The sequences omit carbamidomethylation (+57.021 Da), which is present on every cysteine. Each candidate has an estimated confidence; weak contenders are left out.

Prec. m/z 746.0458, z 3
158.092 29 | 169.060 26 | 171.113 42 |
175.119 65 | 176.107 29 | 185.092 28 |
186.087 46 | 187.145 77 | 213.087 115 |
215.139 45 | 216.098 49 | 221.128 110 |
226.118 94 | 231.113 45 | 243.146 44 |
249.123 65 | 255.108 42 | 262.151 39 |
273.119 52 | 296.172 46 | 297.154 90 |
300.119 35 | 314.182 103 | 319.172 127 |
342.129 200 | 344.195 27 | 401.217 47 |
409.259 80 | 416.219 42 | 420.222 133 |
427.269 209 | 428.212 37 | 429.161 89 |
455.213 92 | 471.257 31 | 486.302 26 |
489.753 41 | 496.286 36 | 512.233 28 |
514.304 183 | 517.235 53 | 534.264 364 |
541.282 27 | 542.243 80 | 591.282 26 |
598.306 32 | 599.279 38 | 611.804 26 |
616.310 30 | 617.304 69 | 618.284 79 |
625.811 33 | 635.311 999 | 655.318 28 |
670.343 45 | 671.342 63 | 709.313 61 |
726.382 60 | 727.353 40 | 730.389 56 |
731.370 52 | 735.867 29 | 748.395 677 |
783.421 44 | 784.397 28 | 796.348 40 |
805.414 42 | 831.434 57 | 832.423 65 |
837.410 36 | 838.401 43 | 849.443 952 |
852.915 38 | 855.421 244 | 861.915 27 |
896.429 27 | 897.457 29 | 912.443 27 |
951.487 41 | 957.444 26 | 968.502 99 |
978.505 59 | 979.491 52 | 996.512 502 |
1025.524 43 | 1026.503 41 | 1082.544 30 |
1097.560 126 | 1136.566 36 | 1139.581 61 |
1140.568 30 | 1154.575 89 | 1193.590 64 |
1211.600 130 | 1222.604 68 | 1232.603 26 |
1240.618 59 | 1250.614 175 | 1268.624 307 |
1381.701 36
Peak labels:
175.119  y1 +R
262.151  y2 +S
319.172  y3 +G
420.222  y4 +T
534.264  y5 +N
635.311  y6 +T
748.395  y7 +L
849.443  y8 +T
996.512  y9 +F
1097.560  y10 +T
1154.575  y11 +G
1211.600  y12 +G
1268.624  y13 +G
1381.701  y14 +L
861.915  y17 2+ +PDE
186.087  b2 +AN
314.182  b3 +K
427.269  b4 +I
514.304  b5 +S
726.382  b7 +PD
855.421  b8 +E
428.212  b8 2+
968.502  b9 +L
1025.524  b10 +G
1082.544  b11 +G
1139.581  b12 +G
1240.618  b13 +T
517.235  y5-NH3
617.304  y6-H2O
618.284  y6-NH3
730.389  y7-H2O
731.370  y7-NH3
831.434  y8-H2O
832.423  y8-NH3
416.219  y8-H2O 2+
978.505  y9-H2O
979.491  y9-NH3
489.753  y9-H2O 2+
1136.566  y11-H2O
1193.590  y12-H2O
1250.614  y13-H2O
625.811  y13-H2O 2+
852.915  y17-H2O 2+
896.429  y18-H2O 2+
169.060  b2-NH3
296.172  b3-H2O
297.154  b3-NH3
409.259  b4-H2O
496.286  b5-H2O
837.410  b8-H2O
838.401  b8-NH3
951.487  b9-NH3
1222.604  b13-H2O
611.804  b13-H2O 2+
735.867  b15-H2O 2+
158.092  a2
486.302  a5
171.113  int(LG)
185.092  int(SP)
187.145  int(TL-CO)
213.087  int(PD)
215.139  int(TL)
216.098  int(TN)
221.128  int(TF-CO)
231.113  int(TF-H2O)
243.146  int(NK)
249.123  int(TF)
255.108  int(NTG-H2O)
273.119  int(NTG)
300.119  int(SPD)
342.129  int(PDE)
429.161  int(SPDE)
455.213  int(PDEL)
512.233  int(PDELG)
Proposed sequence: ANKISPDELGGGTFTLTNTGSR
Confidence in the match: secure
Mods: none
Precursor error: +1.1 ppm
Taxon: Frankia alni
Order not shown by the fragments: A1-N2, P6-D7

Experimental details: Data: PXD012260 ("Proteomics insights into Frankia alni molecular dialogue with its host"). The sample under study is from Frankia alni ACN14a. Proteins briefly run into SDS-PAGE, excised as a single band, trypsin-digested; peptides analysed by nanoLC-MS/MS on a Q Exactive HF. Sample conditions: strain: ACN14a. Digestion was done with trypsin.